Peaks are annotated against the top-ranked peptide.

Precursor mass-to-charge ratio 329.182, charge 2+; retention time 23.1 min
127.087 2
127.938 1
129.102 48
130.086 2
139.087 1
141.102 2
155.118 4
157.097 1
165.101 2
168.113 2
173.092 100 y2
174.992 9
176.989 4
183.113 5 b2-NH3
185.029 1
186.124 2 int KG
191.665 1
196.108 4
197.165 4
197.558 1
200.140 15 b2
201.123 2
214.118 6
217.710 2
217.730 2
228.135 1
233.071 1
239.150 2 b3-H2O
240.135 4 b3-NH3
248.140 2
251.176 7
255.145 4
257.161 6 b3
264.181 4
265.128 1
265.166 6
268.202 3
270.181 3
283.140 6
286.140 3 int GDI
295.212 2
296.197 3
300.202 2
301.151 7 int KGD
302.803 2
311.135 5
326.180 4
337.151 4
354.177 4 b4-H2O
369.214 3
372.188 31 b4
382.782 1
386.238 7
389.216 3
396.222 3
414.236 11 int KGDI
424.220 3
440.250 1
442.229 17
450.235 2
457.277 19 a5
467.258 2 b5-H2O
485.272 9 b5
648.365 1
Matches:
1. AKGDIPG, 0.80
Observed mass: 656.349 Da

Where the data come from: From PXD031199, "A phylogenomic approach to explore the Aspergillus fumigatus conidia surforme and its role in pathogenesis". Experimental condition: material: conidial surface peptides (trypsin shaving); medium: potato dextrose agar. Protein cleavage by trypsin. The instrument in this experiment was Q Exactive HF.